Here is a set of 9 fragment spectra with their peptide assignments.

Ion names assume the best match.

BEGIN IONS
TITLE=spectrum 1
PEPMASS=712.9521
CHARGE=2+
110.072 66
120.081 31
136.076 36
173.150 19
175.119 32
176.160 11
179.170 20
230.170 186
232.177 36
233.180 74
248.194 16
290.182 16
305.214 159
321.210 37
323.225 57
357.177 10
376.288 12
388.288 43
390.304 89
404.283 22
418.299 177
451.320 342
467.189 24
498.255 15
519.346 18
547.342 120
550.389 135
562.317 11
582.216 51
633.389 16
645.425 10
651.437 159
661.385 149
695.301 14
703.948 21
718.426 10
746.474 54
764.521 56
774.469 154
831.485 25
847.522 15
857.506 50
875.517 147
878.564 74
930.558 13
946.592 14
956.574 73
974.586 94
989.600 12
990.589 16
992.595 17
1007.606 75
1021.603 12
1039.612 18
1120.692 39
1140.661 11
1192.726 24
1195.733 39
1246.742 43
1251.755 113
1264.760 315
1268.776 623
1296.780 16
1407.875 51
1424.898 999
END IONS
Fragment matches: 451.320 y1 +K[TMTpro] | 550.389 y2 +V | 651.437 y3 +T | 764.521 y4 +L | 878.564 y5 +N | 1007.606 y6 +E | 418.299 b1 +[TMTpro]-L | 547.342 b2 +E | 661.385 b3 +N | 774.469 b4 +L | 875.517 b5 +T | 974.586 b6 +V | 989.600 y6-H2O | 990.589 y6-NH3 | 857.506 b5-H2O | 956.574 b6-H2O | 390.304 a1 | 519.346 a2 | 633.389 a3 | 746.474 a4 | 847.522 a5 | 946.592 a6 | 703.948 precursor-H2O²⁺ | 1424.898 precursor | 357.177 internal ENL | 305.214 intact tag
Best match: [TMTpro]-LENLTVK[TMTpro]
Chance of being right: 99%
Lower-ranked matches: none in contention
Modified residues: a TMTpro tag on the N-terminus and a TMTpro tag on K7; Bond coverage: 6 of 6; Taxon: Python bivittatus; Observed mass: 1423.890 Da

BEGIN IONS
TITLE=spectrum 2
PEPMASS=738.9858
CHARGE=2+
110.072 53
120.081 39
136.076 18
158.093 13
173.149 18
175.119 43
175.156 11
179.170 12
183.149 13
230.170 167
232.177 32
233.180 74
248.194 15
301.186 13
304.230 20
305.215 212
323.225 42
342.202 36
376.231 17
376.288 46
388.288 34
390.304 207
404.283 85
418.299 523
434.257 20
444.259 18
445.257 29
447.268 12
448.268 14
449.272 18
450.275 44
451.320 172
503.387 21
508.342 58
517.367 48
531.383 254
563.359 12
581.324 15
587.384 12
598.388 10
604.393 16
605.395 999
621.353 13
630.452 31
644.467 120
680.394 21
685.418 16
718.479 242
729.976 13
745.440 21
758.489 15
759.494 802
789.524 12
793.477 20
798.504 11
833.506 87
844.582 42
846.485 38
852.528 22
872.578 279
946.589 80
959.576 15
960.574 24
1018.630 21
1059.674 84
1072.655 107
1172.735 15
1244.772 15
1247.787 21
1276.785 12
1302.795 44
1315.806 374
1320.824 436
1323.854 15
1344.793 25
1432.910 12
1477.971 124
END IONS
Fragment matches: 451.320 y1 +K[TMTpro] | 508.342 y2 +G | 605.395 y3 +P | 718.479 y4 +I | 833.506 y5 +D | 946.589 y6 +L | 1059.674 y7 +I | 418.299 b1 +[TMTpro]-I | 531.383 b2 +I | 644.467 b3 +L | 759.494 b4 +D | 872.578 b5 +I | 587.384 y3-H2O | 390.304 a1 | 503.387 a2 | 844.582 a5 | 729.976 precursor-H2O²⁺ | 342.202 internal ILD | 305.215 intact tag
Best match: [TMTpro]-IILDIPGK[TMTpro]
Chance of being right: 99%
Lower-ranked matches: none in contention
Modified residues: a TMTpro tag on the N-terminus and a TMTpro tag on K8; Bond coverage: 7 of 7; Taxon: Python bivittatus; Observed mass: 1475.957 Da

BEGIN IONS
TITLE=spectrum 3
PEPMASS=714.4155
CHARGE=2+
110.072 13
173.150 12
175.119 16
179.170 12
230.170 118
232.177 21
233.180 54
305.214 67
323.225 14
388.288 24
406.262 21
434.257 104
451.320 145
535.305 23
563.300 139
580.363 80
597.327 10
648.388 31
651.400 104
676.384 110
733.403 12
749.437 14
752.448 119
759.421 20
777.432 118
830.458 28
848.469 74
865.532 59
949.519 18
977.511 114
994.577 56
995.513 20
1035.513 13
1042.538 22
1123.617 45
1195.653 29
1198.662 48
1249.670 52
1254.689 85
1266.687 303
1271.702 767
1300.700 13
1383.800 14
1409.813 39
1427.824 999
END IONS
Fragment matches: 451.320 y1 +K[TMTpro] | 580.363 y2 +E | 651.400 y3 +A | 752.448 y4 +T | 865.532 y5 +L | 994.577 y6 +E | 434.257 b1 +[TMTpro]-E | 563.300 b2 +E | 676.384 b3 +L | 777.432 b4 +T | 848.469 b5 +A | 977.511 b6 +E | 759.421 b4-H2O | 830.458 b5-H2O | 406.262 a1 | 535.305 a2 | 648.388 a3 | 749.437 a4 | 949.519 a6 | 1427.824 precursor | 305.214 intact tag
Best match: [TMTpro]-EELTAEK[TMTpro]
Chance of being right: 99%
Lower-ranked matches: none in contention
Modified residues: a TMTpro tag on the N-terminus and a TMTpro tag on K7; Bond coverage: 6 of 6; Taxon: Python bivittatus; Observed mass: 1426.816 Da

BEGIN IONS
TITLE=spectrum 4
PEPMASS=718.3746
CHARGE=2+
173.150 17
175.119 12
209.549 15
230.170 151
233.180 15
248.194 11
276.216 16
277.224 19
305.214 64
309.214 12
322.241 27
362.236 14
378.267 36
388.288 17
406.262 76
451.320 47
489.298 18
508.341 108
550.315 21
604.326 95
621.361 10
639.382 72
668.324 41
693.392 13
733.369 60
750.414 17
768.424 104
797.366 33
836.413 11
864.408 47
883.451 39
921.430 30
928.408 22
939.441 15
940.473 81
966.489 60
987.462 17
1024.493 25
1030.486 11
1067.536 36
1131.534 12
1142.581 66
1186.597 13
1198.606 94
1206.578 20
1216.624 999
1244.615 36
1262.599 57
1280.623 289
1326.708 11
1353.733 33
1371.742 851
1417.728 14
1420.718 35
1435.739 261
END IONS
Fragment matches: 451.320 y1 +K[TMTpro] | 508.341 y2 +G | 639.382 y3 +M | 768.424 y4 +E | 883.451 y5 +D | 1030.486 y6 +M[Oxidation] | 406.262 b1 +[TMTpro]-T | 668.324 b3 +M[Oxidation]D | 797.366 b4 +E | 928.408 b5 +M | 750.414 y4-H2O | 966.489 y6-CH4SO | 489.298 b2-CH4SO | 604.326 b3-CH4SO | 733.369 b4-CH4SO | 864.408 b5-CH4SO | 921.430 b6-CH4SO | 378.267 a1 | 1435.739 precursor | 305.214 intact tag
Best match: [TMTpro]-TM[Oxidation]DEMGK[TMTpro]
Chance of being right: 90%
Lower-ranked matches: none in contention
Modified residues: a TMTpro tag on the N-terminus, oxidation on M2 and a TMTpro tag on K7; Bond coverage: 6 of 6; Taxon: Python bivittatus; Observed mass: 1434.735 Da

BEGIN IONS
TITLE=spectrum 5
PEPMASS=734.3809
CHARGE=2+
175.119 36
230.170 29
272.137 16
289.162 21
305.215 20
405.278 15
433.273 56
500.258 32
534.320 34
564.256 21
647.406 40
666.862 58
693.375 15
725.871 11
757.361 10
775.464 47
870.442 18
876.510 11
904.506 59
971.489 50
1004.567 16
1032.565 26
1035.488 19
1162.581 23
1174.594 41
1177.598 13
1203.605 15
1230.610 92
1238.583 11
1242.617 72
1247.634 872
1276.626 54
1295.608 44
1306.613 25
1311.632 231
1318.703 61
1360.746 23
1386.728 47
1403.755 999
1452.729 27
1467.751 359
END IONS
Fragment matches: 175.119 y1 +R | 289.162 y2 +N | 564.256 y4 +QM[Oxidation] | 1035.488 y8 | 433.273 b1 +[TMTpro]-Q | 534.320 b2 +T | 647.406 b3 +L | 775.464 b4 +Q | 904.506 b5 +E | 1032.565 b6 +Q | 272.137 y2-NH3 | 500.258 y4-CH4SO | 757.361 y6-CH4SO | 870.442 y7-CH4SO | 971.489 y8-CH4SO | 1162.581 b7-NH3 | 1276.626 b8-NH3 | 405.278 a1 | 876.510 a5 | 1004.567 a6 | 725.871 precursor-NH3²⁺ | 1467.751 precursor | 305.215 intact tag
Best match: [TMTpro]-QTLQEQM[Oxidation]NR
Chance of being right: 90%
Lower-ranked matches: none in contention
Modified residues: a TMTpro tag on the N-terminus and oxidation on M7; Bond coverage: 8 of 8; Taxon: Python bivittatus; Observed mass: 1466.747 Da

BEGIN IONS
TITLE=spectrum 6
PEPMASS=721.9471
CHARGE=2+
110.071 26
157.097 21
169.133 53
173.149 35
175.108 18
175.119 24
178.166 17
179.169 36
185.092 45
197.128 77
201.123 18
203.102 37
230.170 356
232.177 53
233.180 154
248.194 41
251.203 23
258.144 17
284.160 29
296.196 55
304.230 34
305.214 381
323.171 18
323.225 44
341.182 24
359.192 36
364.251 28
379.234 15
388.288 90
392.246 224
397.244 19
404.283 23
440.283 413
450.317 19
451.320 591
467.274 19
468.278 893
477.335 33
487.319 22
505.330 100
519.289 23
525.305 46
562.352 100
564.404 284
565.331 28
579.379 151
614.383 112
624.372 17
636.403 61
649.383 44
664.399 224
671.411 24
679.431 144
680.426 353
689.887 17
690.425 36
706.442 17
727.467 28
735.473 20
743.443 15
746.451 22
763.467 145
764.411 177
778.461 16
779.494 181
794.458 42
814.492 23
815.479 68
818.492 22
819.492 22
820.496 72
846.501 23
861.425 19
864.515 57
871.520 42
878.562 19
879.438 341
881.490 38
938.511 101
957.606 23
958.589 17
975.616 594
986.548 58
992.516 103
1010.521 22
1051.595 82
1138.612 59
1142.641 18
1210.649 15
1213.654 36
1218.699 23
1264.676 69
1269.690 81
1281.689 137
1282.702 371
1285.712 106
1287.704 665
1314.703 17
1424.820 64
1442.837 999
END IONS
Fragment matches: 451.320 y1 +K[TMTpro] | 579.379 y2 +Q | 680.426 y3 +T | 779.494 y4 +V | 878.562 y5 +V | 975.616 y6 +P | 468.278 b1 +[TMTpro]-Y | 565.331 b2 +P | 664.399 b3 +V | 763.467 b4 +V | 864.515 b5 +T | 562.352 y2-NH3 | 957.606 y6-H2O | 958.589 y6-NH3 | 846.501 b5-H2O | 440.283 a1 | 636.403 a3 | 735.473 a4 | 296.196 internal PVV | 397.244 internal PVVT | 525.305 internal PVVTQ | 305.214 intact tag
Best match: [TMTpro]-YPVVTQK[TMTpro]
Chance of being right: 99%
Lower-ranked matches: none in contention
Modified residues: a TMTpro tag on the N-terminus and a TMTpro tag on K7; Bond coverage: 6 of 6; Taxon: Python bivittatus; Observed mass: 1441.880 Da

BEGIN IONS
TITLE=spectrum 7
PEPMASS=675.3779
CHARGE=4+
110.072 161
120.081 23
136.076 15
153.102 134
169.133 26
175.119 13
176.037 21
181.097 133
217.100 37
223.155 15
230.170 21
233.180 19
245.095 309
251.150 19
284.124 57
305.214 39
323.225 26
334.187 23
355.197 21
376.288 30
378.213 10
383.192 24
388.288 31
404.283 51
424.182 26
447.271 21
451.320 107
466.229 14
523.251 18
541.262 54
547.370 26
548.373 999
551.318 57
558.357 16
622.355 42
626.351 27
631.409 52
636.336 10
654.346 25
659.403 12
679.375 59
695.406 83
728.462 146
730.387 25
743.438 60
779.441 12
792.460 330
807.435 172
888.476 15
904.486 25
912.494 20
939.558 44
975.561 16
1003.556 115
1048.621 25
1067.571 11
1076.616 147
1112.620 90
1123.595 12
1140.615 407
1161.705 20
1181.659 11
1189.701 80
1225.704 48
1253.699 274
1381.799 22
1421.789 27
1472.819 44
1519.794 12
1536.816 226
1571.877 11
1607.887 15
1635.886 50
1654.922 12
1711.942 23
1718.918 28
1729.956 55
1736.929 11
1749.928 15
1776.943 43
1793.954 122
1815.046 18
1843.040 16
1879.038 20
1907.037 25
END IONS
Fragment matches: 451.320 y1 +K[TMTpro] | 548.373 y2 +P | 695.406 y3 +M[Oxidation] | 792.460 y4 +P | 404.283 b1 +[TMTpro]-V | 551.318 b2 +M[Oxidation] | 622.355 b3 +A | 679.375 b4 +G | 807.435 b5 +Q | 904.486 b6 +P | 1003.556 b7 +V | 1140.615 b8 +H | 1253.699 b9 +I | 1421.789 b11 +PA | 1536.816 b12 +D | 1635.886 b13 +V | 1736.929 b14 +T | 1793.954 b15 +G | 1907.037 b16 +L | 631.409 y3-CH4SO | 728.462 y4-CH4SO | 1381.799 y11-CH4SO | 558.357 b3-CH4SO | 743.438 b5-CH4SO | 939.558 b7-CH4SO | 1076.616 b8-CH4SO | 1123.595 b8-NH3 | 1189.701 b9-CH4SO | 1472.819 b12-CH4SO | 1519.794 b12-NH3 | 1571.877 b13-CH4SO | 1718.918 b14-H2O | 1729.956 b15-CH4SO | 888.476 b15-H2O²⁺ | 1843.040 b16-CH4SO | 376.288 a1 | 779.441 a5 | 975.561 a7 | 1112.620 a8 | 1225.704 a9 | 1607.887 a13 | 1879.038 a16 | 217.100 internal PM[Oxidation]-CO | 223.155 internal HI-CO | 245.095 internal PM[Oxidation] | 251.150 internal HI | 284.124 internal PAD | 334.187 internal PVH | 383.192 internal PADV | 447.271 internal PVHI | 541.262 internal PADVTG | 110.072 H immonium | 305.214 intact tag
Best match: [TMTpro]-VM[Oxidation]AGQPVHIPADVTGLPM[Oxidation]PK[TMTpro]
Chance of being right: 99%
Lower-ranked matches: none in contention
Modified residues: a TMTpro tag on the N-terminus, oxidation on M2, oxidation on M18 and a TMTpro tag on K20; Bond coverage: 18 of 19; Taxon: Python bivittatus; Observed mass: 2697.482 Da

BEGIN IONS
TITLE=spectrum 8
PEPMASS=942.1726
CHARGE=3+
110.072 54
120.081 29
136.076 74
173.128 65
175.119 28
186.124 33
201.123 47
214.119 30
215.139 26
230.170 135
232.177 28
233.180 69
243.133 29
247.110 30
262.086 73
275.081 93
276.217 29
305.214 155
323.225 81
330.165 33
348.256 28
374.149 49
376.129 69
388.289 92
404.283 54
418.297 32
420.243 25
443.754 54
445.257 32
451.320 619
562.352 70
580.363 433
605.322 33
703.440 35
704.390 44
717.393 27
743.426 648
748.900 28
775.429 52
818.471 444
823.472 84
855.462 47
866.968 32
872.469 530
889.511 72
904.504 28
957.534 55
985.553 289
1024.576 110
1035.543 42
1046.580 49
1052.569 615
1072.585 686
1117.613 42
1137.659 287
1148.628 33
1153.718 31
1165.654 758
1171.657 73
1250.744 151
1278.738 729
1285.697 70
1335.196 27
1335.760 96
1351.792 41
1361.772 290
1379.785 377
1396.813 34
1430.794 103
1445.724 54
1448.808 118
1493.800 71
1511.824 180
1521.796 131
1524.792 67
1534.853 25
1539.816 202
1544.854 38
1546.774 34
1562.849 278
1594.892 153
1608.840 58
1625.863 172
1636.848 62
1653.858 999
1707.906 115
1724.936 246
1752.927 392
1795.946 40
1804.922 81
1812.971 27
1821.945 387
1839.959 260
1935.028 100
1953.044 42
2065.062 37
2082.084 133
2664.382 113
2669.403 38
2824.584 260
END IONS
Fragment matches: 451.320 y1 +K[TMTpro] | 580.363 y2 +E | 743.426 y3 +Y | 872.469 y4 +E | 985.553 y5 +L | 1072.585 y6 +S | 1171.657 y7 +V | 1285.697 y8 +N | 1445.724 y9 +C[Carbamidomethyl] | 1546.774 y10 +T | 703.440 b3 +[TMTpro]-RLE | 818.471 b4 +D | 889.511 b5 +A | 445.257 b5²⁺ | 1052.569 b6 +Y | 1165.654 b7 +I | 1278.738 b8 +L | 1379.785 b9 +T | 1539.816 b10 +C[Carbamidomethyl] | 1653.858 b11 +N | 1752.927 b12 +V | 1839.959 b13 +S | 1953.044 b14 +L | 2082.084 b15 +E | 562.352 y2-H2O | 1035.543 b6-NH3 | 1148.628 b7-NH3 | 1361.772 b9-H2O | 1521.796 b10-H2O | 1821.945 b13-H2O | 1935.028 b14-H2O | 2065.062 b15-NH3 | 1024.576 a6 | 1137.659 a7 | 1250.744 a8 | 1351.792 a9 | 1511.824 a10 | 1625.863 a11 | 1724.936 a12 | 173.128 internal SL-CO | 186.124 internal NV-CO | 201.123 internal SL | 214.119 internal NV | 215.139 internal LT | 243.133 internal LE | 262.086 internal TC[Carbamidomethyl] | 275.081 internal C[Carbamidomethyl]N | 330.165 internal SLE | 374.149 internal C[Carbamidomethyl]NV | 376.129 internal TC[Carbamidomethyl]N | 136.076 Y immonium | 305.214 intact tag
Best match: [TMTpro]-RLEDAYILTC[Carbamidomethyl]NVSLEYEK[TMTpro]
Chance of being right: 99%
Lower-ranked matches: none in contention
Modified residues: a TMTpro tag on the N-terminus, carbamidomethylation on C10 and a TMTpro tag on K18; Bond coverage: 15 of 17; Taxon: Python bivittatus; Observed mass: 2823.496 Da

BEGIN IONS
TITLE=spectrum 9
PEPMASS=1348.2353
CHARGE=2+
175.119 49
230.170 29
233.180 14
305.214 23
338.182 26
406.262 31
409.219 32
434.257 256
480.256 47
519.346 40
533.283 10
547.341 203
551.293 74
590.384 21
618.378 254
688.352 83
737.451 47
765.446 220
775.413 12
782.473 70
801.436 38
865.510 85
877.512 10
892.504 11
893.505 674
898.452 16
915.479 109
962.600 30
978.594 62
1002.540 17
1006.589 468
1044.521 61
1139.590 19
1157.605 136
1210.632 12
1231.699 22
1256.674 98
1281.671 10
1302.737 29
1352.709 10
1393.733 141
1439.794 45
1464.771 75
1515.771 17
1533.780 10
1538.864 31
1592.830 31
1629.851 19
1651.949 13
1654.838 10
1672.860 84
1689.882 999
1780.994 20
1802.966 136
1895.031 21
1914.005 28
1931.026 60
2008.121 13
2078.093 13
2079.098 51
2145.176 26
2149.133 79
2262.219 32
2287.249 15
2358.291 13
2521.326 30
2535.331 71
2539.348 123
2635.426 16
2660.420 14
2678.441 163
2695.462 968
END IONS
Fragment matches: 175.119 y1 +R | 338.182 y2 +Y | 409.219 y3 +A | 480.256 y4 +A | 551.293 y5 +A | 688.352 y6 +H | 801.436 y7 +L | 915.479 y8 +N | 1044.521 y9 +E | 1157.605 y10 +L | 1256.674 y11 +V | 1393.733 y12 +H | 1464.771 y13 +A | 1592.830 y14 +Q | 1689.882 y15 +P | 1802.966 y16 +I | 1931.026 y17 +Q | 2078.093 y18 +F | 2149.133 y19 +A | 2262.219 y20 +I | 434.257 b1 +[TMTpro]-E | 547.341 b2 +I | 618.378 b3 +A | 765.446 b4 +F | 893.505 b5 +Q | 1006.589 b6 +I | 1231.699 b8 +PQ | 1302.737 b9 +A | 1439.794 b10 +H | 1538.864 b11 +V | 1651.949 b12 +L | 1780.994 b13 +E | 1895.031 b14 +N | 2008.121 b15 +L | 2145.176 b16 +H | 2287.249 b18 +AA | 2358.291 b19 +A | 898.452 y8-NH3 | 1139.590 y10-H2O | 1672.860 y15-NH3 | 1914.005 y17-NH3 | 406.262 a1 | 519.346 a2 | 590.384 a3 | 737.451 a4 | 865.510 a5 | 978.594 a6 | 2695.462 precursor | 533.283 internal PQAHV | 305.214 intact tag
Best match: [TMTpro]-EIAFQIPQAHVLENLHAAAYR
Chance of being right: 99%
Lower-ranked matches: none in contention
Modified residues: a TMTpro tag on the N-terminus; Bond coverage: 20 of 20; Taxon: Python bivittatus; Observed mass: 2694.456 Da

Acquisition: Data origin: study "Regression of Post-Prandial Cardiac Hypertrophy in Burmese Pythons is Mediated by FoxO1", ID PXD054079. Organism(s): Python bivittatus. The peptides result from digestion with trypsin. Source instrument: Q Exactive HF-X. Peaks come from MaxQuant's processed lists, in which most multiply charged fragments are given as 1+.